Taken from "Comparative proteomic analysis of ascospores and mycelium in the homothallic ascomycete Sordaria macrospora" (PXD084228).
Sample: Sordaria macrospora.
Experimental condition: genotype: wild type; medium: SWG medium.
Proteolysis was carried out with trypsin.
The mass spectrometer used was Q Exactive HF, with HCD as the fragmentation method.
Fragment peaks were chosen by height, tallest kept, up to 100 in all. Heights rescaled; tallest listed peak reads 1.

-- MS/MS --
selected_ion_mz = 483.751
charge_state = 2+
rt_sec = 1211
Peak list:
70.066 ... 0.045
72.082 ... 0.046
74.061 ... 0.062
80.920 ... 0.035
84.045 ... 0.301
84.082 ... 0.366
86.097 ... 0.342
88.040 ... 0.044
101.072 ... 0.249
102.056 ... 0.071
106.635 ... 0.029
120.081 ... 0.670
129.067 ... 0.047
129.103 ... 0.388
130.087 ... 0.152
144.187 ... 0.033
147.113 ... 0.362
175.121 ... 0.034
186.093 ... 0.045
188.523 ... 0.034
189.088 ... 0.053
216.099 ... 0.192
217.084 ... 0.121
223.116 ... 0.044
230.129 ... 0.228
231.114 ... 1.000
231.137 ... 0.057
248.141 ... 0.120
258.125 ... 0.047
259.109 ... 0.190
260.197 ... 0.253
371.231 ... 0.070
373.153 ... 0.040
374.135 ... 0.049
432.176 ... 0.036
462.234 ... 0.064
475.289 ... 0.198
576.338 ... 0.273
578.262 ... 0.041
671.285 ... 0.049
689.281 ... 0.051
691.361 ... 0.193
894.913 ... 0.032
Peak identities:
147.113,y1 +K
260.197,y2 +L
475.289,y4 +SQ
576.338,y5 +T
691.361,y6 +D
129.103,y1-H2O
130.087,y1-NH3
371.231,y3-NH3
258.125,b2-H2O
259.109,b2-NH3
373.153,b3-H2O
374.135,b3-NH3
689.281,b6-H2O
101.072,a1
248.141,a2
189.088,TS internal
216.099,SQ internal
217.084,DT internal
432.176,DTSQ internal
74.061,immonium T
84.045,immonium Q-NH3
84.082,immonium K-NH3
86.097,immonium L/I
88.040,immonium D
120.081,immonium F
ID: QFDTSQLK - very high
Mods: none
Monoisotopic mass: 965.4818 Da
Share of listed intensity explained: 71%
Cleavages seen: 5 of 7
Source protein: RNA helicase (SMACR_03227, A0A8S8ZZ79)
Organism: Sordaria macrospora
Observed mass: 965.487 Da